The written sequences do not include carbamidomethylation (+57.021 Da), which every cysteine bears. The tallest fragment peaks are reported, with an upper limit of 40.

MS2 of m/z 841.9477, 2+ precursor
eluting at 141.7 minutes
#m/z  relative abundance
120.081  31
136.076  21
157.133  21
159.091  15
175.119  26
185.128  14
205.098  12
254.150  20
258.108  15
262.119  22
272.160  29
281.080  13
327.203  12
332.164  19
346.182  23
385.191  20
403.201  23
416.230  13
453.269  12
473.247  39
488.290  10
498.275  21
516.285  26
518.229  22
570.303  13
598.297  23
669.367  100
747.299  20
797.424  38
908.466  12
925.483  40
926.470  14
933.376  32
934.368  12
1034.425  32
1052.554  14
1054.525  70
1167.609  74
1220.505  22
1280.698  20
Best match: ALSMLLEQQPVGGPSR
Estimated confidence: very strong
Alternatives: none close
PTMs: none
Elemental formula: C72H123N21O23S
Calculated mass: 1681.8821 Da
Precursor mass error: -0.8 ppm
Intensity explained: 62%
Bond coverage: 10 of 15
Precursor neutral mass: 1681.881 Da
Residues whose order the peaks leave open: A1-L2, P10-V11, G12-S15
Explained peaks: 157.133 [a(2)], 175.119 [y(1)], 185.128 [b(2)], 254.150 [b(3)-H2O], 258.108 [internal EQ], 272.160 [b(3)], 332.164 [internal LSM], 385.191 [b(4)-H2O], 403.201 [b(4)], 473.247 [y(5)], 488.290 [a(5)], 498.275 [b(5)-H2O], 516.285 [b(5)], 669.367 [y(7)], 797.424 [y(8)], 925.483 [y(9)], 1054.525 [y(10)], 1167.609 [y(11)], 1280.698 [y(12)]

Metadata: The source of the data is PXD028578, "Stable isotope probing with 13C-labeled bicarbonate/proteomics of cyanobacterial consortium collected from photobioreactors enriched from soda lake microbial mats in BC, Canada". Sample: Phormidium sp. OSCR. Conditions of this sample: material: cell pellet; treatment: 13C-bicarbonate (2% 13C); setting: stirred photobioreactor, 16:8 h light:dark. Proteins were cut into peptides with trypsin. Fragment spectra were generated by HCD and measured on Q Exactive.